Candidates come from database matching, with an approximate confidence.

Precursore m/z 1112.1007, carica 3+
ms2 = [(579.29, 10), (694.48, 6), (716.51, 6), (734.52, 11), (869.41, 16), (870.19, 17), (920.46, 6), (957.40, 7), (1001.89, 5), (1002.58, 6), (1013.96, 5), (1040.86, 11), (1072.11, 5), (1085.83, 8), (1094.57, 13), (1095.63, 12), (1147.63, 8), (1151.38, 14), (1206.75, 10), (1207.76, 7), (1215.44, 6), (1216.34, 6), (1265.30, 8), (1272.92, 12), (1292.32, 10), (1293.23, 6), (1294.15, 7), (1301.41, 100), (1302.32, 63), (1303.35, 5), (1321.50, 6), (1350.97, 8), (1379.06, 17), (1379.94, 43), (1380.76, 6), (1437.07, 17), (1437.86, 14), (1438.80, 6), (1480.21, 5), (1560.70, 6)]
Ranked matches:
* DTDMDGVGDQC(cam)DNC(pam)PLEHNPDQLDSDSDR - very low
Fragment ions: y5 (579.29) | y6 (694.48) | b7-H2O (716.51) | b7 (734.52) | y15++ (869.41) | b19++ (1094.57) | y10 (1147.63) | y19++ (1151.38) | y20++ (1215.44) | y21++ (1272.92) | y22-H2O++ or b12-NH3 (1292.32) | y22++ (1301.41) | b23++ (1321.50) | y23++ (1350.97)

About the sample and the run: Organism: Homo sapiens. Conditions of this sample: material: carotid atherosclerotic plaque tissue; clinical group: carotid atherosclerosis; method: SDS-PAGE in-gel tryptic digest, label-free LC-MS/MS; fraction: gel band 3. Proteolysis: trypsin. Precursor fragmentation: CID. The fragment scans are low resolution (about ±0.5 m/z).